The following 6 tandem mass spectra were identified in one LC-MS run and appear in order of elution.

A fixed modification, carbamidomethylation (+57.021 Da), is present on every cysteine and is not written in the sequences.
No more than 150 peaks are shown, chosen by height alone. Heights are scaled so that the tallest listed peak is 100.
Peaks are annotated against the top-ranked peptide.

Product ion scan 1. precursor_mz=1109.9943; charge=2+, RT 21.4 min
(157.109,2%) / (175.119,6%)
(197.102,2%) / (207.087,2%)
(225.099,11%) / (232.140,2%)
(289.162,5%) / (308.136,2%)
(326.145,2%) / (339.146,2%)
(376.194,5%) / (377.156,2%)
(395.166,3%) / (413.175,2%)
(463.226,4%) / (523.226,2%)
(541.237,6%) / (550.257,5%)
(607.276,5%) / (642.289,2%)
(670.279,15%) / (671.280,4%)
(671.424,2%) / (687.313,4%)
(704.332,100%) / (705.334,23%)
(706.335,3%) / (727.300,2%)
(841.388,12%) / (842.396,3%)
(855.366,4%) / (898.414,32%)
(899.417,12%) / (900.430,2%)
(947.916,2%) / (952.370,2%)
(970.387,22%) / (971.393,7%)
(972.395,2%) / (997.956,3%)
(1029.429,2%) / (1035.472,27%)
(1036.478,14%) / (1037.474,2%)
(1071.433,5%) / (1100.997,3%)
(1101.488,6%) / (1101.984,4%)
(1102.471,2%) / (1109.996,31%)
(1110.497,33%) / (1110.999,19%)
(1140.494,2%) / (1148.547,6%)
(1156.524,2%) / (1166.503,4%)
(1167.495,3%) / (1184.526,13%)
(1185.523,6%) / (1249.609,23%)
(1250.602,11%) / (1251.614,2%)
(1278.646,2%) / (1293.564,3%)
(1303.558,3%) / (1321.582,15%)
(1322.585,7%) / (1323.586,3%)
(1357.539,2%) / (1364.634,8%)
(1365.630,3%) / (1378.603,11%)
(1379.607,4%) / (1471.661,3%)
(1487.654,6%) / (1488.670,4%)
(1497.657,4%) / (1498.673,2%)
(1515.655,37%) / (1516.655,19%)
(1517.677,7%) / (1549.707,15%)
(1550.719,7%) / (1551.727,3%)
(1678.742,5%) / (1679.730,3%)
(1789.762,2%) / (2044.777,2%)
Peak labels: 175.12 = y1, 232.14 = y2, 289.16 = y3, 376.19 = y4, 463.23 = y5, 550.26 = y6, 607.28 = y7, 704.33 = y8, 841.39 = y9, 898.41 = y10, 1035.47 = y11, 1148.55 = y12, 1249.61 = y13, 1364.63 = y14, 1549.71 = y16, 1678.74 = y17, 997.96 = y20²⁺, 225.10 = b2, 326.15 = b3, 413.18 = b4, 541.24 = b5, 670.28 = b6, 727.30 = b7, 855.37 = b8, 970.39 = b9, 1071.43 = b10, 1184.53 = b11, 1321.58 = b12, 1378.60 = b13, 1515.66 = b14, 157.11 = y1-H2O, 687.31 = y8-NH3, 1789.76 = y18-NH3, 207.09 = b2-H2O, 308.14 = b3-H2O, 395.17 = b4-H2O, 523.23 = b5-H2O, 952.37 = b9-H2O, 1166.50 = b11-H2O, 1303.56 = b12-H2O, 1497.66 = b14-H2O, 197.10 = a2, 1156.52 = a11, 1487.65 = a14, 1101.00 = parent-H2O²⁺, 1101.49 = parent-NH3²⁺, 1110.00 = parent²⁺, 671.28 = b6+i, 705.33 = y8+i, 706.34 = y8+2i, 842.40 = y9+i, 899.42 = y10+i, 971.39 = b9+i, 972.40 = b9+2i, 1036.48 = y11+i, 1037.47 = y11+2i, 1101.98 = parent-NH3²⁺+i, 1110.50 = parent²⁺+i, 1111.00 = parent²⁺+2i, 1185.52 = b11+i, 1250.60 = y13+i, 1251.61 = y13+2i, 1322.59 = b12+i, 1323.59 = b12+2i, 1365.63 = y14+i, 1379.61 = b13+i, 1498.67 = b14-H2O+i, 1516.66 = b14+i, 1550.72 = y16+i, 1551.73 = y16+2i
Best match: HSTSQEGQDTIHGHPGSSSGGR (0.99)

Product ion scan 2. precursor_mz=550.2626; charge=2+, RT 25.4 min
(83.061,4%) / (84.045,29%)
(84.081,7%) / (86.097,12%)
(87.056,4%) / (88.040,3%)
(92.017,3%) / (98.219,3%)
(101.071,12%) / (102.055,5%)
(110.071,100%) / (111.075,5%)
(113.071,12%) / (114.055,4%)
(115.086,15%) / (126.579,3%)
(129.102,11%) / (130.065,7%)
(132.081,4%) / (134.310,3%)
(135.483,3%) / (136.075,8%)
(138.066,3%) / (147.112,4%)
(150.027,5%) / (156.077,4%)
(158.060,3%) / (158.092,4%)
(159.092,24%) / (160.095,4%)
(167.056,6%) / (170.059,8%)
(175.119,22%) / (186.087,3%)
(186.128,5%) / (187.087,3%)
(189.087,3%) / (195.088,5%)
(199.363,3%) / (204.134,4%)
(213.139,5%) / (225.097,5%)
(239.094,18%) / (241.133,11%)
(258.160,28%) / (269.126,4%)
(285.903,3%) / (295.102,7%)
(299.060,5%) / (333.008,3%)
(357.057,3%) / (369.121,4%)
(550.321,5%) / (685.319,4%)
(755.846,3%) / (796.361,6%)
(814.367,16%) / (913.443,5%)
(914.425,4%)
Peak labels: 147.11 = y1, 204.13 = y2, 685.32 = y6, 814.37 = y7, 913.44 = y8, 129.10 = y1-H2O, 796.36 = y7-H2O, 258.16 = a2, 84.05 = immonium E-H2O, 84.08 = immonium K-NH3, 87.06 = immonium N, 102.06 = immonium E, 110.07 = immonium H, 159.09 = immonium W, 111.08 = immonium H+i, 160.10 = immonium W+i
Best match: WVENETHGK (0.99)

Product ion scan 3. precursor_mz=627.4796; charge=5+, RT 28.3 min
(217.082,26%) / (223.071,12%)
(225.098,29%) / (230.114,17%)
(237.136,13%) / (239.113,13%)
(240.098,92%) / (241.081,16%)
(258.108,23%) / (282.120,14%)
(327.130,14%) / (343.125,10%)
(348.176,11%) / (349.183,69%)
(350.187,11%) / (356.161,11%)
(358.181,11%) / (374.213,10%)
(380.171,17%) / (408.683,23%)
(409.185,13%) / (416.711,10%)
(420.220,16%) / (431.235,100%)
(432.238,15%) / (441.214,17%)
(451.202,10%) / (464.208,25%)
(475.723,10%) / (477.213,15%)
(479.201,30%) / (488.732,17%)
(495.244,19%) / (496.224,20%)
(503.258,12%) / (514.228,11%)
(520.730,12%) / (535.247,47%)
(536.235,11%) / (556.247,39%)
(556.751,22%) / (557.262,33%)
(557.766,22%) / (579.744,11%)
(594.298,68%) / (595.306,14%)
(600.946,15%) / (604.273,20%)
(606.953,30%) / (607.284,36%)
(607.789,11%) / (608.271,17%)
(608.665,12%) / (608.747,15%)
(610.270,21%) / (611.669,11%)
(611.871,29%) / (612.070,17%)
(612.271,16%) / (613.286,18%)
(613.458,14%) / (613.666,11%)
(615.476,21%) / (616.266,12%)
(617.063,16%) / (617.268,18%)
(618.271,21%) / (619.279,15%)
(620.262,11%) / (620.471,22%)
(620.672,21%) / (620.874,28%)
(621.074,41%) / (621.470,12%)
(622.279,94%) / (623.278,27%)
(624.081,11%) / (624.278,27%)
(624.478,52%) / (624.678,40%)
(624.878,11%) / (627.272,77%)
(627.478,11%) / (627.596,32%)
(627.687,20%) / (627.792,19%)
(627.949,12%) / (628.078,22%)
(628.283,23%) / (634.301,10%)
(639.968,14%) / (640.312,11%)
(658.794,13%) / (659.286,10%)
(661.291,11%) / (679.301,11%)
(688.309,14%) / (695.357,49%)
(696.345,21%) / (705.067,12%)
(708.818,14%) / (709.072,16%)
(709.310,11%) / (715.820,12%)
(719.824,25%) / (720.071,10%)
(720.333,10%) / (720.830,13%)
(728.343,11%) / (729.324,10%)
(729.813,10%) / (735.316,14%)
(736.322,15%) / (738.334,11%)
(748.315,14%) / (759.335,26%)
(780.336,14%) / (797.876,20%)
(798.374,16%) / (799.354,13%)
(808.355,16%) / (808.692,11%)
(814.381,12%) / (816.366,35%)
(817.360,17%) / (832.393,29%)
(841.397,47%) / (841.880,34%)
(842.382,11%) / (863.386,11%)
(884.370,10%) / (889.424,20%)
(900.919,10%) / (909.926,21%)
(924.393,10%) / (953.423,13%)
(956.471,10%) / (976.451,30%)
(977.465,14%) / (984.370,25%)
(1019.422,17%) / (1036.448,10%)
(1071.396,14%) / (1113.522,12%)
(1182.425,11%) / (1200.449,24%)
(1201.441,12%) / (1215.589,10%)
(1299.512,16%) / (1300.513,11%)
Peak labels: 374.21 = y3, 431.24 = y4, 594.30 = y5, 695.36 = y6, 348.18 = y6²⁺, 832.39 = y7, 416.71 = y7²⁺, 889.42 = y8, 976.45 = y9, 488.73 = y9²⁺, 1113.52 = y10, 557.26 = y10²⁺, 719.82 = y13²⁺, 797.88 = y15²⁺, 841.40 = y16²⁺, 909.93 = y17²⁺, 606.95 = y17³⁺, 639.97 = y18³⁺, 808.36 = y23³⁺, 358.18 = b4, 495.24 = b5, 356.16 = b7²⁺, 608.75 = b12²⁺, 814.38 = y7-H2O, 900.92 = y17-H2O²⁺, 780.34 = b8-H2O, 624.08 = parent-NH3⁵⁺, 627.48 = parent⁵⁺, 282.12 = internal SGH, 432.24 = y4+i, 557.77 = y10²⁺+i, 595.31 = y5+i, 607.28 = y17³⁺+i, 624.28 = parent-NH3⁵⁺+i, 624.48 = parent-NH3⁵⁺+2i, 624.68 = parent-NH3⁵⁺+3i, 798.37 = y15²⁺+i, 808.69 = y23³⁺+i
Best match: RGSGHSESSDSEVHSGVSHTHSGHTYGQAR (0.90)

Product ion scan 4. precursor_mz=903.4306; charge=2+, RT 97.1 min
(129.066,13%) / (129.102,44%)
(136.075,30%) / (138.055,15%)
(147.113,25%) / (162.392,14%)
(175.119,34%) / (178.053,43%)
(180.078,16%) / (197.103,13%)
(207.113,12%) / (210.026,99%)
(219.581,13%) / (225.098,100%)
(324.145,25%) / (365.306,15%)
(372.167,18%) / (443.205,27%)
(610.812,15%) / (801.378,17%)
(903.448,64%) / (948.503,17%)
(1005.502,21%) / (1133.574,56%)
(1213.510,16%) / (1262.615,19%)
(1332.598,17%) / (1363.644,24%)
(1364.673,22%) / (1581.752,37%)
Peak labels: 175.12 = y1, 948.50 = y9, 1005.50 = y10, 1133.57 = y12, 1262.62 = y13, 1363.64 = y14, 1581.75 = y16, 225.10 = b2, 372.17 = b3, 443.21 = b4, 197.10 = a2, 129.07 = internal GA
Best match: HSFATEGAGAVENFAAAR (0.90)

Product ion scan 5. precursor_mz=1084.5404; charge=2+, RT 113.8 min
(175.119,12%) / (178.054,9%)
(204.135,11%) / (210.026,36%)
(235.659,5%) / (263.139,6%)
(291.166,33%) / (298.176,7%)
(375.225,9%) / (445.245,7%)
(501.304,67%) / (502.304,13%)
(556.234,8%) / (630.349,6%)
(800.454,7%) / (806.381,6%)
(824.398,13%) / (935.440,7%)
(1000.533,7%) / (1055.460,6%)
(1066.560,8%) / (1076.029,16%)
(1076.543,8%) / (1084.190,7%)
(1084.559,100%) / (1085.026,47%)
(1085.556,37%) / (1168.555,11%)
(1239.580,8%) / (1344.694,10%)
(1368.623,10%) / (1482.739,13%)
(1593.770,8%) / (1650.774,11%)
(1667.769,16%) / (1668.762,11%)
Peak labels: 204.14 = y2, 291.17 = y3, 501.30 = y5, 630.35 = y6, 800.45 = y8, 1000.53 = y10, 1344.69 = y13, 824.40 = b8, 1055.46 = b10, 1168.56 = b11, 1239.58 = b12, 1368.62 = b13, 1667.77 = b16, 556.23 = b6-H2O, 806.38 = b8-H2O, 1076.03 = parent-NH3²⁺, 298.18 = internal PLS, 502.30 = y5+i, 1668.76 = b16+i
Best match: EGAQTSLHCALAEGLEPLSGK (0.90)

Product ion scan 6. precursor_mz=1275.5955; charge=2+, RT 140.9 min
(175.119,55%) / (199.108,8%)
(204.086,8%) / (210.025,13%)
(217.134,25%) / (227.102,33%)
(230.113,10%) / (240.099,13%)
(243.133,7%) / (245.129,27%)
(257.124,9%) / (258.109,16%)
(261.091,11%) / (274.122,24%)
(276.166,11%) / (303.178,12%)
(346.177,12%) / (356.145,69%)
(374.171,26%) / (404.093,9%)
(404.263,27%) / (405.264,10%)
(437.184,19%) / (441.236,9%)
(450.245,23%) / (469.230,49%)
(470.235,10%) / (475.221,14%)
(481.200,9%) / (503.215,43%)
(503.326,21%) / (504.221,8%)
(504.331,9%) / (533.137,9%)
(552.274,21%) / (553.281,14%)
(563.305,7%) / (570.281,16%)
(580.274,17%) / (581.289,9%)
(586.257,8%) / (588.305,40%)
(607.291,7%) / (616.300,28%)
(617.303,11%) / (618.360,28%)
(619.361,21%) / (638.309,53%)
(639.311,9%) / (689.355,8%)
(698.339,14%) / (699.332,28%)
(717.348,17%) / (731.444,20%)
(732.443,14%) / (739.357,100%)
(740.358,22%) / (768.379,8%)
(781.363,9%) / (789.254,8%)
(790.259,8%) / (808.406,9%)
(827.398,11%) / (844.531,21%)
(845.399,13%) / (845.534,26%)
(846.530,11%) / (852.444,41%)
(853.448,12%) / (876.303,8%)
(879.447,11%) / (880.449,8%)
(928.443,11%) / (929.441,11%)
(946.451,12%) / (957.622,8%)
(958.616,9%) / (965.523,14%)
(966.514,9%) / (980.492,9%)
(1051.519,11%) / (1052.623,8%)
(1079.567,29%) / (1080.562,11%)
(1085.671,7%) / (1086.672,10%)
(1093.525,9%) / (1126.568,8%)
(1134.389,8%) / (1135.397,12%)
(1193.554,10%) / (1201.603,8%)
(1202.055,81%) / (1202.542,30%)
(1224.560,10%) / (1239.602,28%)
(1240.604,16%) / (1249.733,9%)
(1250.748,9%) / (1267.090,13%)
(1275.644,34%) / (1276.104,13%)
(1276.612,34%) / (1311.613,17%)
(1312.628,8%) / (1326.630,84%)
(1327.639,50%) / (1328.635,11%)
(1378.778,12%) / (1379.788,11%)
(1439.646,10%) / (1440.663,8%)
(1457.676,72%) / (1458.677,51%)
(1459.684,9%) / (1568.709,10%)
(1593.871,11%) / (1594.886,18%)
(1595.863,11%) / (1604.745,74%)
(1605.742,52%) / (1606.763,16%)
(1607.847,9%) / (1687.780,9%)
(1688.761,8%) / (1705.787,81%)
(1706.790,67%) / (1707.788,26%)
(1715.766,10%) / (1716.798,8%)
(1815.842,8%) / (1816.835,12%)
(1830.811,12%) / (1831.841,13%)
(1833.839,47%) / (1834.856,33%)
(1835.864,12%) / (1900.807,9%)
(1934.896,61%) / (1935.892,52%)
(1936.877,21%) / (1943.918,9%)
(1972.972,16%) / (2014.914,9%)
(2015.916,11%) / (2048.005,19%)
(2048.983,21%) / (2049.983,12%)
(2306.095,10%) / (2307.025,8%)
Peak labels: 175.12 = y1, 303.18 = y2, 450.25 = y3, 581.29 = y4, 638.31 = y5, 739.36 = y6, 852.44 = y7, 965.52 = y8, 1079.57 = y9, 1239.60 = y10, 1326.63 = y11, 1457.68 = y12, 1604.75 = y13, 1705.79 = y14, 1833.84 = y15, 1934.90 = y16, 2048.01 = y17, 2306.10 = y19, 1202.06 = y20²⁺, 245.13 = b2, 374.17 = b3, 503.22 = b4, 616.30 = b5, 717.35 = b6, 845.40 = b7, 946.45 = b8, 1093.53 = b9, 1224.56 = b10, 1311.61 = b11, 1439.65 = y12-H2O, 1687.78 = y14-H2O, 1688.76 = y14-NH3, 1815.84 = y15-H2O, 1816.84 = y15-NH3, 1193.55 = y20-NH3²⁺, 699.33 = b6-H2O, 827.40 = b7-H2O, 928.44 = b8-H2O, 217.13 = a2, 346.18 = a3, 475.22 = a4, 588.31 = a5, 689.36 = a6, 1267.09 = parent-NH3²⁺, 199.11 = internal PE-CO, 227.10 = internal PE, 230.11 = internal TQ, 243.13 = internal EL, 356.15 = internal PEE, 469.23 = internal PEEL, 570.28 = internal PEELT, 698.34 = internal PEELTQ, 470.24 = internal PEEL+i, 504.22 = b4+i, 617.30 = b5+i, 639.31 = y5+i, 740.36 = y6+i, 853.45 = y7+i, 929.44 = b8-H2O+i, 1080.56 = y9+i, 1240.60 = y10+i, 1327.64 = y11+i, 1328.64 = y11+2i, 1458.68 = y12+i, 1459.68 = y12+2i, 1605.74 = y13+i, 1706.79 = y14+i, 1707.79 = y14+2i, 1834.86 = y15+i, 1835.86 = y15+2i, 1935.89 = y16+i
Best match: FPEELTQTFMSCNLITGMFQR (0.99)
Probable co-eluting peptide: LCYVALDFEQEMATAASSSSLEK/2 at m/z 1275.59, with 274.12 = b2, 437.18 = b3, 563.31 = y5, 607.29 = b5, 808.41 = y8, 879.45 = y9, 980.49 = y10, 1568.71 = y15, 1830.81 = y17

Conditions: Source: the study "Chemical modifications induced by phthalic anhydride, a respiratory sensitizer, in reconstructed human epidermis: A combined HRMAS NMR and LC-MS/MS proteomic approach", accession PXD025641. Species sampled: Homo sapiens. The study examines how the respiratory sensitizer phthalic anhydride chemically modifies proteins in a reconstructed human epidermis model. Epidermis samples topically exposed to 13C-labelled phthalic anhydride were analysed by shotgun proteomics to find haptenated residues, alongside a control sample. Proteolytic enzyme: trypsin. The experiment used Q Exactive HF as its mass spectrometer.